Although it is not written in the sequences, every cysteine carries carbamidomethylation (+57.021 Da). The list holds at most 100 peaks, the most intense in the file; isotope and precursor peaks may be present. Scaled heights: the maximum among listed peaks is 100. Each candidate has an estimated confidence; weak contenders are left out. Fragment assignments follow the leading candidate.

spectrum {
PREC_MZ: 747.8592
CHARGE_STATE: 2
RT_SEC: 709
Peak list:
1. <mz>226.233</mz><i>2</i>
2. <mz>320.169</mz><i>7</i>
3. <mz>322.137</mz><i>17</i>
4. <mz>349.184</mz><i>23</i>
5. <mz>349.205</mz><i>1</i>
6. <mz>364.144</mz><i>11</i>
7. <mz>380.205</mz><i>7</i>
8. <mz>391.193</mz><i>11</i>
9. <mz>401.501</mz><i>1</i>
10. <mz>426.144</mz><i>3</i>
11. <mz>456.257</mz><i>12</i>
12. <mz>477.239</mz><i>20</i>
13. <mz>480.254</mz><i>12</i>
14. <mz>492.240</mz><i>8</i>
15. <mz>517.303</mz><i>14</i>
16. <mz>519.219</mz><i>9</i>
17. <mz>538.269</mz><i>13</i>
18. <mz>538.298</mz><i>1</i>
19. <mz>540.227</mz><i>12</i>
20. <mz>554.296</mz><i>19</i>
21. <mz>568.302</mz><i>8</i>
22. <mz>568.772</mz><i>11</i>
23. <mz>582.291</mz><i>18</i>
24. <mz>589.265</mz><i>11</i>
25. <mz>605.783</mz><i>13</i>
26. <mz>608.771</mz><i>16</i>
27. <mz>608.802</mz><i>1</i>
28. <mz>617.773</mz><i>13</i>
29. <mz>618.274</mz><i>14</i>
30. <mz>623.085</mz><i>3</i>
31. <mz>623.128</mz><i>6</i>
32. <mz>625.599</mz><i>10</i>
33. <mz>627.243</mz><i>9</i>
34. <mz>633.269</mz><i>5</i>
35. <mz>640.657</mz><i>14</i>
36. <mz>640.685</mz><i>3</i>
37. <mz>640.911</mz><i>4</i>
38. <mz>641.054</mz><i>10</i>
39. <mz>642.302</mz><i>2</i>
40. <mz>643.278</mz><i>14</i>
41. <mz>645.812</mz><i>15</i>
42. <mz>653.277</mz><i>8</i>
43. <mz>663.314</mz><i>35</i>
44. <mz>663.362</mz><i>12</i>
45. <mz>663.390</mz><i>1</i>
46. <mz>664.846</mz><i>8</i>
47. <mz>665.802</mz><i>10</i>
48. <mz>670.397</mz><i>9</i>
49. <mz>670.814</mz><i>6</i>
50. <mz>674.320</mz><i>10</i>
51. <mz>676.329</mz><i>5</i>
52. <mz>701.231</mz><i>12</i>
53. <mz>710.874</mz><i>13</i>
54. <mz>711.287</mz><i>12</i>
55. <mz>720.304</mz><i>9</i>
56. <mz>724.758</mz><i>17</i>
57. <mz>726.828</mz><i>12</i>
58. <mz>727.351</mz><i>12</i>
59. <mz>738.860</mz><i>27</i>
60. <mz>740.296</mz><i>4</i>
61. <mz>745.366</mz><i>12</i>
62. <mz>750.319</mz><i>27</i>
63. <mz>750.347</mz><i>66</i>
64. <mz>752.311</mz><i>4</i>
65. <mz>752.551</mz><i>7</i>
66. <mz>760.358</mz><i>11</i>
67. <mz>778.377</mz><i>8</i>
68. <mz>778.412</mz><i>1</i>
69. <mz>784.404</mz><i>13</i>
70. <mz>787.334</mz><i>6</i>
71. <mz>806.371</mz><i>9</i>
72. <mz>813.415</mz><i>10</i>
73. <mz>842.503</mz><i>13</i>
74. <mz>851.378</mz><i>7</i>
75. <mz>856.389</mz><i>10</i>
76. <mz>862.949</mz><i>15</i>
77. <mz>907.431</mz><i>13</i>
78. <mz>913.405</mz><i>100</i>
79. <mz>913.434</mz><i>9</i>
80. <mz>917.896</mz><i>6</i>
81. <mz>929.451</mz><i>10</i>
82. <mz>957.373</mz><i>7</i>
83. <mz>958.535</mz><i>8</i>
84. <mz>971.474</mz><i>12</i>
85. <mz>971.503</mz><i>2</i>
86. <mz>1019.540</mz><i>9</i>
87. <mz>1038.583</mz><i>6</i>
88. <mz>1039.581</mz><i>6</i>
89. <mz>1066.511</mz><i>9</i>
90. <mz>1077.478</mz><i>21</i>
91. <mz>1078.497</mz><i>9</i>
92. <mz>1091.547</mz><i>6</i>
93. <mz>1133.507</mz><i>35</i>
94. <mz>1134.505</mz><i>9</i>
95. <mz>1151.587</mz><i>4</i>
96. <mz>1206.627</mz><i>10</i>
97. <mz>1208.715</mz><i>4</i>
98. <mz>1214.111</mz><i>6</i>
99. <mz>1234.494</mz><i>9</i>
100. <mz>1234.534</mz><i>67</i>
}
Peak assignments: y3 +SSR (349.184); y4 +Q (477.239); y5 +W (663.314); y6 +S (750.347); y7 +Y (913.405); y9 +GY (1133.507); y10 +T (1234.534); y10 2+ (617.773); y11 2+ +L (674.320); b5 (582.291); b6 +Y (745.366); y10-H2O 2+ (608.771); y11-NH3 2+ (665.802); b6-H2O (727.351); a5 (554.296); precursor-H2O 2+ (738.860); internal TGY (322.137); y10 2+ iso1 (618.274); y9 iso1 (1134.505)
Plausible peptides:
1) FLTGYYSWQSSR 99%
Modifications: none; Formula: C70H95N17O20; Precursor error: +6.6 ppm; Cleavages seen: 8 of 11; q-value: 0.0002; Measured neutral mass: 1493.704 Da; Residues whose order the peaks leave open: G4-Y5, S10-R12

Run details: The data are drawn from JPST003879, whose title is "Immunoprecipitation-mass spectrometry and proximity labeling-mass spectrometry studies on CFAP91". The analysed material came from Mus musculus. Experimental condition: method: nanoLC-MS/MS, timsTOF Pro. Proteolytic enzyme: trypsin.